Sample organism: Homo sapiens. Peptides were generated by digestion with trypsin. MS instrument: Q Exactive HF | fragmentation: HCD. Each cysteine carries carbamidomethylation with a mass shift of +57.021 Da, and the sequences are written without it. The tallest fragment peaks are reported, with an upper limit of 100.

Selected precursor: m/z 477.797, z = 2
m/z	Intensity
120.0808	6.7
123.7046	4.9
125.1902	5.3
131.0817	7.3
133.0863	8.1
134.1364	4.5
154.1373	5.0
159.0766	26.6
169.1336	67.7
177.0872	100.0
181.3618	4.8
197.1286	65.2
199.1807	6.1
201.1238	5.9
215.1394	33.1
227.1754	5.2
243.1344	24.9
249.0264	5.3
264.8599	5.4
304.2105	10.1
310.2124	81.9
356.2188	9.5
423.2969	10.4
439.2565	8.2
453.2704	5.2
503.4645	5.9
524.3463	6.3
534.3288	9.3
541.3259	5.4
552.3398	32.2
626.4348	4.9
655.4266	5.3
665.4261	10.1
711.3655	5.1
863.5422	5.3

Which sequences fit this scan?
ELLPVLISA (99%)

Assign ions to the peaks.
159.0766 -> y_2-H2O; 169.1336 -> int(PV-CO); 177.0872 -> y_2; 197.1286 -> int(PV); 199.1807 -> int(LL-CO); 201.1238 -> int(IS); 215.1394 -> a_2; 227.1754 -> int(LL); 243.1344 -> b_2; 310.2124 -> int(LPV); 356.2188 -> b_3; 423.2969 -> int(LLPV); 453.2704 -> b_4; 524.3463 -> a_5; 534.3288 -> b_5-H2O; 552.3398 -> b_5; 665.4261 -> b_6

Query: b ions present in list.
b2, b3, b4, b5 and b6.

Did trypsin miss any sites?
The peptide contains none.

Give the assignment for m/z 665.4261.
Ion b_6 is the peak at m/z 665.4261: the first 6 residues (ELLPVL), charge 1+.

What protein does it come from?
Vinculin (VCL, P18206), residues 200 to 208.